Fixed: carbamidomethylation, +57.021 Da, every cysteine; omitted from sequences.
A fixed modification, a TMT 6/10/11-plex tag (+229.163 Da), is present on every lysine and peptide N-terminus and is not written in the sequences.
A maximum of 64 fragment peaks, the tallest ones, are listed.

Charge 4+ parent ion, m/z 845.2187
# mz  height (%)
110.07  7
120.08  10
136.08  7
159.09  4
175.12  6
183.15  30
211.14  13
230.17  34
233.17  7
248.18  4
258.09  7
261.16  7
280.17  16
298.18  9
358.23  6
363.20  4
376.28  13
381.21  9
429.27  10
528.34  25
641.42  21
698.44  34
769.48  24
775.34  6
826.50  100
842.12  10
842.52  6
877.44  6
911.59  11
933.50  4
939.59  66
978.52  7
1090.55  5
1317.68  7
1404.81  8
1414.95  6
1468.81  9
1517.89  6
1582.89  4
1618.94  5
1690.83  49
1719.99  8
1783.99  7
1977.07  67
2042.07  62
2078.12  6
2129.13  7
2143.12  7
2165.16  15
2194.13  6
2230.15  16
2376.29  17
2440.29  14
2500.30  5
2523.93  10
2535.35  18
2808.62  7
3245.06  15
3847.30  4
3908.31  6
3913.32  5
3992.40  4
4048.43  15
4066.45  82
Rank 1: QAVLGAGLPISTPCTTINKVCASGM[Oxidation]K - 90%
Modifications: oxidation on M25 | Formula: C137[13C]12H256N35[15N]3O43S3 | Calculated mass: 3376.8489 Da | Mass error: -1.0 ppm | Cleavages seen: 11 of 25 | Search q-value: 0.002 | Protein match: Acetyl-CoA acetyltransferase, mitochondrial (ACAT1, P24752) | Residues: 106-131 | Organism: Homo sapiens | Order not fixed by the main ion series: P9-C14, T15-I17, N18-M25
Fragment matches:
  230.17 cleaved tag
  280.17 internal-PIS-H2O
  298.18 internal-PIS
  358.23 b_1
  376.28 y_1
  429.27 b_2
  528.34 b_3
  641.42 b_4
  698.44 b_5
  769.48 b_6
  826.50 b_7
  911.59 a_8
  933.50 y_7-CH4SO
  939.59 b_8
  1404.81 y_9-CH4SO
  1468.81 y_9
  1517.89 y_10-CH4SO
  1618.94 y_11-CH4SO
  1719.99 y_12-CH4SO
  1783.99 y_12
  1977.07 y_14-CH4SO
  2078.12 y_15-CH4SO
  2165.16 y_16-CH4SO
  2535.35 y_19-NH3

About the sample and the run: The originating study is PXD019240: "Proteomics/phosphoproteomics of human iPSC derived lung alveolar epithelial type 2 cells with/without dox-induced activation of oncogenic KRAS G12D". Species of origin: Homo sapiens. Sample details: strain: iPSC line with NKX2-1 GFP and SFTPC tdTomato reporters; material: iPSC-derived alveolar epithelial type 2 cells; genotype: doxycycline-inducible KRAS G12D in AAVS1; extract: whole proteome; tmt mix: doxycycline vs vehicle. Cleavage enzyme: trypsin. Note that the instrument was Q Exactive HF-X. These are deconvoluted peaks, so an ion of higher charge, the precursor included, can appear at its 1+ m/z.